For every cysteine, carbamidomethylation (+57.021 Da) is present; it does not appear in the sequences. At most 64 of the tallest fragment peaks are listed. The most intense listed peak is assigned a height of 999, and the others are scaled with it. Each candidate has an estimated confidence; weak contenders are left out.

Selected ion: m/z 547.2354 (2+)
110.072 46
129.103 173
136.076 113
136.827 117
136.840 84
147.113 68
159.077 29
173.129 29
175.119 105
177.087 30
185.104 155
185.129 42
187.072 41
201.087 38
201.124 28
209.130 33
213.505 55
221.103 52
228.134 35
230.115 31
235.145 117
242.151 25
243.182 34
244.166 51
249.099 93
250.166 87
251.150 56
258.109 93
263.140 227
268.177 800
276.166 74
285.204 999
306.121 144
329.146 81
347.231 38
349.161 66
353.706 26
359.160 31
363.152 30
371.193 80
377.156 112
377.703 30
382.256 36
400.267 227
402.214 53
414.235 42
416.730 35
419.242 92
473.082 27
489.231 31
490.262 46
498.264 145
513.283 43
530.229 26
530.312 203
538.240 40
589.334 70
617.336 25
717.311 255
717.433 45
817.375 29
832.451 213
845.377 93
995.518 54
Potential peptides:
* [Gln->pyro-Glu]-QHGAPQDSDR (strong)
Molecular formula: C43H64N16O18
Theoretical neutral mass: 1092.4584 Da
Error: -2.0 ppm
Matched intensity: 16%
Backbone bonds with an ion: 4 of 9
Measured neutral mass: 1092.456 Da
Residues whose order the peaks leave open: Q1-H2, P5-D9
Peak assignments:
175.12  y1
717.31  y6
359.16  y6++
845.38  y8
249.10  b2
306.12  b3
377.16  b4
221.10  a2
349.16  a4
110.07  H immonium
Probably co-isolated: VYDKVQSGAK, charge 2, m/z 547.80; its peaks: y1 147.11, b2 263.14, y5 490.26, y6 589.33, y8 832.45, y9 995.52

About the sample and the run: Organism of origin: Danio rerio. Proteins were cut into peptides with trypsin. The measurements used Q Exactive HF as the mass spectrometer and HCD for fragmentation.